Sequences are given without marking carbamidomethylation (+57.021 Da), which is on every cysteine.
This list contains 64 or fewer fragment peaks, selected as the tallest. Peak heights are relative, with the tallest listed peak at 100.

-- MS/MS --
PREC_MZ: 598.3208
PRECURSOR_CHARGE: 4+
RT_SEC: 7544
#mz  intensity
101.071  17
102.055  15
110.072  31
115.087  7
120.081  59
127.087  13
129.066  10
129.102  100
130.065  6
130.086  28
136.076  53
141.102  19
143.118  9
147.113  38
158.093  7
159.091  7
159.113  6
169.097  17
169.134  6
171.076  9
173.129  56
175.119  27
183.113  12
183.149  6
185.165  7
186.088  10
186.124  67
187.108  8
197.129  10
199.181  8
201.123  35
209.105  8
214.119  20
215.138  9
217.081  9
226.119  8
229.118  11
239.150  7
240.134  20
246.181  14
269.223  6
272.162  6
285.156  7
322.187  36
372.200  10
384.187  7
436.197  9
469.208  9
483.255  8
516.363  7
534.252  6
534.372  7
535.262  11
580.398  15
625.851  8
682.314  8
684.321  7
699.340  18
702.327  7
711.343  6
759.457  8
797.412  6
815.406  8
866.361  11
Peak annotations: 147.113 = y1, 246.181 = y2, 759.457 = y7, 625.851 = y11^2, 214.119 = b2, 699.340 = b6, 129.102 = y1-18, 130.086 = y1-17, 682.314 = b6-17, 186.124 = a2, 272.162 = internal LSA, 101.071 = Q immonium, 102.055 = E immonium, 120.081 = F immonium
Best match: NVQKNDVNVEFSEKELSALVK
ID confidence: fairly confident
PTMs: none
Elemental formula: C104H172N28O36
Monoisotopic mass: 2389.2489 Da
Intensity explained: 39%
Bond coverage: 6 of 20
Source protein: Protein SGT1 homolog (SUGT1, Q9Y2Z0)
Position in protein: 191-211
Species: Homo sapiens
Precursor neutral mass: 2389.254 Da

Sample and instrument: In terms of species, the sample is from Homo sapiens. The sample: strain: HUVEC (primary human umbilical vein endothelial cells); material: endothelial cells; treatment: interleukin 1-beta; extract: cytoplasmic fraction; method: Q Exactive, data-dependent acquisition, label-free. Enzyme used for proteolysis: trypsin. The technique used to fragment the peptides was HCD.